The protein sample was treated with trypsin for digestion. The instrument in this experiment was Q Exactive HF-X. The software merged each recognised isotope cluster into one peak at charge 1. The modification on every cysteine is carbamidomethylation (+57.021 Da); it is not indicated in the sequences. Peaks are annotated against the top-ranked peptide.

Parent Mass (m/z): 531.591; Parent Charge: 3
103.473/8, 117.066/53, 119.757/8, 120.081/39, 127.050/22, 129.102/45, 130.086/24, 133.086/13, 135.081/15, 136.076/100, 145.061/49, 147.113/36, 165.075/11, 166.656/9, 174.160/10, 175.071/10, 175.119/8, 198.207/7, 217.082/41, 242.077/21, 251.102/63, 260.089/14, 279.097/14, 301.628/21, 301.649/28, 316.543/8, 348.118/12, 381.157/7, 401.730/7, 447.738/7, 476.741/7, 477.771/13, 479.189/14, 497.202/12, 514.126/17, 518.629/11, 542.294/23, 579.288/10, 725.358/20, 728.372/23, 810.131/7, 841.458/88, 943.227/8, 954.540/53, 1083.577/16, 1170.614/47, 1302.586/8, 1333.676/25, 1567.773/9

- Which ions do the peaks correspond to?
  147.113: y1+ +K, 728.372: y5+, 841.458: y6+ +L, 954.540: y7+ +I, 477.771: y7++, 1083.577: y8+ +E, 542.294: y8++, 1170.614: y9+ +S, 1333.676: y10+ +Y, 145.061: b2+ +GS, 260.089: b3+ +D, 129.102: y1-H2O+, 130.086: y1-NH3+, 127.050: b2-H2O+, 242.077: b3-H2O+, 117.066: a2+, 217.082: internal SE, 251.102: internal YS, 279.097: internal DY, 120.081: Imm-F, 136.076: Imm-Y

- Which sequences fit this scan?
  GSDYSEILDRYFK
Posterior probability: 99%

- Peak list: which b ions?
  b2 and b3.